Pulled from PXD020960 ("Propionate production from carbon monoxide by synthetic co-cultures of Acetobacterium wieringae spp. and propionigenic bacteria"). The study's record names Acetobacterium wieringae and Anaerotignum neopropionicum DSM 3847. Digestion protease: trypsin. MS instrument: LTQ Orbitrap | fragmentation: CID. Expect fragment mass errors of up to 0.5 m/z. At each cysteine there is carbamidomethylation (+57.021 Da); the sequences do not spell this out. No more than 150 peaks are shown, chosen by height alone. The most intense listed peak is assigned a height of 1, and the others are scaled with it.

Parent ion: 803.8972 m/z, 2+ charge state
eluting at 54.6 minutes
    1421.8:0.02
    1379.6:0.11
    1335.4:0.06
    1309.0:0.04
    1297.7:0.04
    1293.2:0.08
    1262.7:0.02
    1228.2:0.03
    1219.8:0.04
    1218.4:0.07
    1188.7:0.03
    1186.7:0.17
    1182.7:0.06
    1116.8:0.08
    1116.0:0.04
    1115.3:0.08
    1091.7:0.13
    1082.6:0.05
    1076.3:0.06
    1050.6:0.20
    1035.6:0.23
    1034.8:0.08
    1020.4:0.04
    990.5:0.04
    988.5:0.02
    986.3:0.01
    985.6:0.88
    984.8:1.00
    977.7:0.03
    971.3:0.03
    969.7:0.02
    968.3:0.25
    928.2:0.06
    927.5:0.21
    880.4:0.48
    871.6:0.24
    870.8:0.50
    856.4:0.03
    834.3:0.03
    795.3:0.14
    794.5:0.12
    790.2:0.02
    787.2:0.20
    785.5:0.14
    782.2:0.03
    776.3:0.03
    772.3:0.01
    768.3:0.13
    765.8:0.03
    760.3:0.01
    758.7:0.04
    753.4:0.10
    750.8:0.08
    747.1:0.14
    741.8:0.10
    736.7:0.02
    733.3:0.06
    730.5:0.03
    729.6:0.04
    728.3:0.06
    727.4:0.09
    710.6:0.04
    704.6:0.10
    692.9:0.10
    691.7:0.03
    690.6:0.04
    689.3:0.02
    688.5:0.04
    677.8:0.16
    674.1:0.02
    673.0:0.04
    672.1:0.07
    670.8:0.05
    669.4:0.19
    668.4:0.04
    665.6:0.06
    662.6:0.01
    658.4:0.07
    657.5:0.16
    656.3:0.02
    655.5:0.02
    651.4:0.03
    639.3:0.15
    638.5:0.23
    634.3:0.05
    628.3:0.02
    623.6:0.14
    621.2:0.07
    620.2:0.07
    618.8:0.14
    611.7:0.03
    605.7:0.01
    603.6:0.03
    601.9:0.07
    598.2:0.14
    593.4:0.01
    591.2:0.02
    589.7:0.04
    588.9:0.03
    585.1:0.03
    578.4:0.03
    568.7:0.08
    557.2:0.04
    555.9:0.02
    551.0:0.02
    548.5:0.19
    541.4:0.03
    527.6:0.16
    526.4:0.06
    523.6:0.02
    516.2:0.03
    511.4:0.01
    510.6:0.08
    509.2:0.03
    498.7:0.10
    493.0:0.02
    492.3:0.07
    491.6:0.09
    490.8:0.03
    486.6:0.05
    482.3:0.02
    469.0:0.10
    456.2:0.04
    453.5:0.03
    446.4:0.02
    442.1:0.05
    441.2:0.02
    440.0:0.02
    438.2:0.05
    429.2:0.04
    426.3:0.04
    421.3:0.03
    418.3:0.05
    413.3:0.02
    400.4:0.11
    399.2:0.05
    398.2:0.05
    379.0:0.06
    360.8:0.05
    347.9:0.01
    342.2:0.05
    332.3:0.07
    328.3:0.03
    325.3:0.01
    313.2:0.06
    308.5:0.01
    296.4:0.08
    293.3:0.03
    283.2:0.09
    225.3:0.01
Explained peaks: 421.3 (y3); 492.3 (y4); 880.4 (y7); 1050.6 (y9); 429.2 (b4); 557.2 (b5); 628.3 (b6); 727.4 (b7); 968.3 (b9); 1186.7 (b11); 1297.7 (b12-H2O)
Top candidate: AEIDQAVQIFAECL [90%]
Calculated mass: 1605.7709 Da | Mass error: +5.6 ppm | Share of listed intensity explained: 12% | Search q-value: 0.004 | Residues the ladder does not order: A1-D4, Q8-I9, E12-L14